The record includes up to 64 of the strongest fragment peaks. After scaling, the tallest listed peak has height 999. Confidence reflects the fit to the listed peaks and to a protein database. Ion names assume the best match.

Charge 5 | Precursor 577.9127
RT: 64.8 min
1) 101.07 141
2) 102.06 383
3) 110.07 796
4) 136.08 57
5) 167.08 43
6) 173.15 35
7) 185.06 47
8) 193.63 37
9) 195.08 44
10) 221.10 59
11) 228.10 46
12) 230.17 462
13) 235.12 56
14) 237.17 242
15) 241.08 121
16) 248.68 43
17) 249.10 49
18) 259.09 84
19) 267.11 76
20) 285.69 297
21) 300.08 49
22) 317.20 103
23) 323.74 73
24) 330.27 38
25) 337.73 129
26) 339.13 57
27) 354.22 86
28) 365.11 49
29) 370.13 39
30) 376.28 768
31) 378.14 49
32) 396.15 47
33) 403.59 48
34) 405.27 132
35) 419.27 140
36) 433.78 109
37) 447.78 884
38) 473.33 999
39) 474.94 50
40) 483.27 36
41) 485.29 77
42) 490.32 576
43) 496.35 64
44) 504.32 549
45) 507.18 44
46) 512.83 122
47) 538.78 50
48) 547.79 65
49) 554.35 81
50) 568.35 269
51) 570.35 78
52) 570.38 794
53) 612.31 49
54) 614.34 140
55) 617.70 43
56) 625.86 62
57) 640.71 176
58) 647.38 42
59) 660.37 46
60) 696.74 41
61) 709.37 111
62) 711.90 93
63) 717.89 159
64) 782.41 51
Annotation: 376.28 -> y_1+, 473.33 -> y_2+, 237.17 -> y_2++, 317.20 -> b_1+, 485.29 -> b_3+, 614.34 -> b_4+, 570.35 -> b_7-H3PO4++, 647.38 -> b_9-H3PO4++, 711.90 -> b_10-H3PO4++, 102.06 -> Imm-E, 230.17 -> tag ion
First choice: [TMT6plex]-SPAEVK[TMT6plex]S[Phospho]PGEAK[TMT6plex]S[Phospho]PAEPK[TMT6plex] 90%
Chemical formula: C110[13C]16H211N25[15N]4O42P2
Monoisotopic mass: 2884.5160 Da
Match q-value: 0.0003
From protein: Neurofilament heavy polypeptide (Nefh, P19246)
Residues: 673-690
Measured neutral mass: 2884.527 Da

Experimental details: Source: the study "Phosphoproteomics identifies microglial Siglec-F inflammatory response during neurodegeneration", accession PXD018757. The sample was prepared from Mus musculus. Sample conditions: method: TMT labelled, phosphopeptide enrichment, LC-MS/MS. The proteins had been digested by trypsin. The fragments were produced by HCD.